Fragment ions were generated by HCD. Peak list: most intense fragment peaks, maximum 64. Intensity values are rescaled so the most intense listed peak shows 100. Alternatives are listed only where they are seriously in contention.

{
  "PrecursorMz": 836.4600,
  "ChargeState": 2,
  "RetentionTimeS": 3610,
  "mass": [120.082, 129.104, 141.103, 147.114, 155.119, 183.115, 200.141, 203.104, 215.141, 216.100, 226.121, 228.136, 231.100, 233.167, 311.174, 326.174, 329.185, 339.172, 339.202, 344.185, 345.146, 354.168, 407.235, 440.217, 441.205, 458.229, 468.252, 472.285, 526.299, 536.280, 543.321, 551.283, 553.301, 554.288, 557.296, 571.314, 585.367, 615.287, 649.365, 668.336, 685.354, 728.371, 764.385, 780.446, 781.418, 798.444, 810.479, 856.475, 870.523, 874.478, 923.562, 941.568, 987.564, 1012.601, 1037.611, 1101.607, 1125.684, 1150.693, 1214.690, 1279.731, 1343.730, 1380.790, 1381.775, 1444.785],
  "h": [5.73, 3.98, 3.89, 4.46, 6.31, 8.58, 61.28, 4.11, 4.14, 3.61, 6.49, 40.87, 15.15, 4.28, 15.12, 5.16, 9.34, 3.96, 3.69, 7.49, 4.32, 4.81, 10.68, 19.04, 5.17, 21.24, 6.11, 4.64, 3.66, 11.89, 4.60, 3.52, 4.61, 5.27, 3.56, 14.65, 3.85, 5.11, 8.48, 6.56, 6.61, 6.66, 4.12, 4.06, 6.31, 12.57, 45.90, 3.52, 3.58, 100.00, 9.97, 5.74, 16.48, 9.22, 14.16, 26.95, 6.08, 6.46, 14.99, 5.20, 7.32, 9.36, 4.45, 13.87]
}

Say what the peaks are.
y(1)-H2O at 129.104, y(1) at 147.114, a(2) at 200.141, TE-CO internal at 203.104, IT internal at 215.141, PQ internal at 226.121, b(2) at 228.136, TE internal at 231.100, b(3)-H2O at 311.174, ITE-H2O internal at 326.174, b(3) at 329.185, ITE internal at 344.185, y(3) at 407.235, b(4)-H2O at 440.217, b(4)-NH3 at 441.205, b(4) at 458.229, PQLE internal at 468.252, y(4)-CH4SO at 472.285, y(4) at 536.280, a(5) at 543.321, b(5)-H2O at 553.301, b(5)-NH3 at 554.288, b(5) at 571.314, y(5)-CH4SO at 585.367, PQLEM[+15.9949] internal at 615.287, y(5) at 649.365, b(6)-NH3 at 668.336, b(6) at 685.354, PQLEM[+15.9949]L internal at 728.371, b(7)-NH3 at 781.418, b(7) at 798.444, y(7)-CH4SO at 810.479, y(7)-H2O at 856.475, y(7) at 874.478, y(8)-CH4SO at 923.562, y(8) at 987.564, y(9)-CH4SO at 1037.611, y(9) at 1101.607, y(10)-CH4SO at 1150.693, y(10) at 1214.690, y(11)-CH4SO at 1279.731, y(11) at 1343.730, y(12)-CH4SO at 1380.790, y(12) at 1444.785

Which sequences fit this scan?
#1 NITELNLPQLEM[+15.9949]LK | secure

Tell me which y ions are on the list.
y1, y3, y4, y5, y7, y8, y9, y10, y11 and y12.

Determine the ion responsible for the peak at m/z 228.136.
Peak m/z 228.136 -> b(2): the first 2 residues (NI), charge 1+.

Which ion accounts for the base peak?
The ion y(7) gives the peak at m/z 874.478; it corresponds to the last 7 residues (PQLEMLK), charge 1+.